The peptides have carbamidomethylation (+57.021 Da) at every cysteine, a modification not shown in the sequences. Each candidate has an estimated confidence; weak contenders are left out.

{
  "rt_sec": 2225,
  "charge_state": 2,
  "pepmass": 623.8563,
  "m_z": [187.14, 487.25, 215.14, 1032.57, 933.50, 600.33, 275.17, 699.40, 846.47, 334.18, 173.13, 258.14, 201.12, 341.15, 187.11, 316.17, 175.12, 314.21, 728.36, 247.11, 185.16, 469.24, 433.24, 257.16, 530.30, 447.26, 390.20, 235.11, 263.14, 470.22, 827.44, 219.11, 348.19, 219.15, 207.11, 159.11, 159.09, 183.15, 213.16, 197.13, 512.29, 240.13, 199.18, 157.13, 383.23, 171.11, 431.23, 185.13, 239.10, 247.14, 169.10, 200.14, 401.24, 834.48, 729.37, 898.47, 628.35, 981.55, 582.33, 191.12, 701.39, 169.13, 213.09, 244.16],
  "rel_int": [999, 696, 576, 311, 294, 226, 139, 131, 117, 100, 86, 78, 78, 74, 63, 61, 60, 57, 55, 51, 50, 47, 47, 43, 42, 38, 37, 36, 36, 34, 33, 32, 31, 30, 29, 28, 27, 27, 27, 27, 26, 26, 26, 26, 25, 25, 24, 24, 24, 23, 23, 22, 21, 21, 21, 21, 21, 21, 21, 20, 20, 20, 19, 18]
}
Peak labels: 187.14 -> a2; 487.25 -> y4; 215.14 -> b2; 1032.57 -> y9; 933.50 -> y8; 600.33 -> y5; 275.17 -> y2; 699.40 -> y6; 846.47 -> y7; 334.18 -> int. VSF; 258.14 -> y2-NH3; 341.15 -> int. PDQ; 187.11 -> int. VS; 316.17 -> int. VSF-H2O; 314.21 -> b3; 185.16 -> int. IV-CO; 469.24 -> y4-H2O; 433.24 -> int. VSFV; 257.16 -> y2-H2O; 530.30 -> b5-H2O; 447.26 -> int. IVSF; 390.20 -> y3; 235.11 -> int. SF; 470.22 -> y4-NH3; 219.15 -> int. FV-CO; 207.11 -> int. SF-CO; 159.11 -> int. VS-CO; 213.16 -> int. IV; 197.13 -> b2-H2O; 383.23 -> b4-H2O; 247.14 -> int. FV; 169.10 -> int. VS-H2O; 401.24 -> b4; 582.33 -> y5-H2O; 213.09 -> int. PD
Top hit: TIVSFVLPDQK (confident)
Modified residues: none
Formula: C58H95N13O17
Error: +0.9 ppm
Matched intensity: 83%
Bonds covered: 8 of 10

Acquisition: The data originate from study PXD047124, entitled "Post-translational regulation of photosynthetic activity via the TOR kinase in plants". The sample under study is from Nicotiana benthamiana. The study asks how TOR kinase regulates the chloroplast ppGpp synthase RSH3. Proteomic runs in Nicotiana benthamiana leaves test proximity labelling of proteins by TurboID-LST8 against a TurboID-YFP control (with or without co-expressed RSH3-GFP, 30 min or 2 h biotin). They also map phosphosites on immunoprecipitated RSH3 N-terminal region-GFP after TOR inhibition with AZD-8055 or a mock control. Conditions of this sample: material: leaf; treatment: biotin labelling; time: 2 h; extract: streptavidin enrichment of biotinylated proteins. Enzyme used for proteolysis: trypsin. Fragment spectra were generated by HCD and measured on Q Exactive.